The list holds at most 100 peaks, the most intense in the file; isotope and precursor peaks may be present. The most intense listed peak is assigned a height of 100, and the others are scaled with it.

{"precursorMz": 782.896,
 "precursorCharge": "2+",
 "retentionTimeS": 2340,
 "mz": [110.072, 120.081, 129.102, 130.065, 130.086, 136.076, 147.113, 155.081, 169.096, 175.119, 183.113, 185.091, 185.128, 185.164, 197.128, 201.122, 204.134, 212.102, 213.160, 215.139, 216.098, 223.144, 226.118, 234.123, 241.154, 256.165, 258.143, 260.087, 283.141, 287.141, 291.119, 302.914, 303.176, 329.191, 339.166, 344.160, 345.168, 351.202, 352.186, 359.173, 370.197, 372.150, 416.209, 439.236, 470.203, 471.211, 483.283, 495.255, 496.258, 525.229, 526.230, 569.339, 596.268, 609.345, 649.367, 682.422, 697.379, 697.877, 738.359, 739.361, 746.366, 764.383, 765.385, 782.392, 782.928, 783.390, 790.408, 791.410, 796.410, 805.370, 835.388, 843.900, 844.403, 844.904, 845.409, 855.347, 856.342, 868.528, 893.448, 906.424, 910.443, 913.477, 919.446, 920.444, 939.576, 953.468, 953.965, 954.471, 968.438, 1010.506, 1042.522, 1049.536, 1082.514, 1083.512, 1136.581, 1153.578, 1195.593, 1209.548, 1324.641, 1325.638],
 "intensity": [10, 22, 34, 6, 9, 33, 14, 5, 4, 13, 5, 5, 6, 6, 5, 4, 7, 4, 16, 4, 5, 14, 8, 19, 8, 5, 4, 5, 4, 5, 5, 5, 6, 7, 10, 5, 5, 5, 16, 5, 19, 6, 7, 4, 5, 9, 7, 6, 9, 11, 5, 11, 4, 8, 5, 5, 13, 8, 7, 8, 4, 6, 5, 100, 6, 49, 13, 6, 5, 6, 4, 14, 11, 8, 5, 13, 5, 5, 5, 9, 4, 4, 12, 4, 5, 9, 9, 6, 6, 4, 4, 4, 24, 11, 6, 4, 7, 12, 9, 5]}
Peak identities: 175.119: y1; 303.176: y2; 790.408: y7; 919.446: y8; 1082.514: y9; 1195.593: y10; 1324.641: y11; 241.154: b2; 370.197: b3; 483.283: b4; 223.144: b2-18; 352.186: b3-18; 213.160: a2; 136.076: Y immonium; 791.410: y7 M+1; 920.444: y8 M+1; 1083.512: y9 M+1; 1325.638: y11 M+1
ID: [Delta:H(2)C(2)]-ITEIYEGTSEIQR (high, 85%)
Explained intensity: 24%; Bond coverage: 7 of 12; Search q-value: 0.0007; Source protein: Short-chain specific acyl-CoA dehydrogenase, mitochondrial (ACADS, P16219); Location: 387-399; Protein's organism: Homo sapiens; Measured neutral mass: 1563.777 Da

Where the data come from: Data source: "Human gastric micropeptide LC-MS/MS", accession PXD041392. Species sampled: Homo sapiens. Enzyme: trypsin. MS/MS on Orbitrap Fusion Lumos, fragmentation by HCD.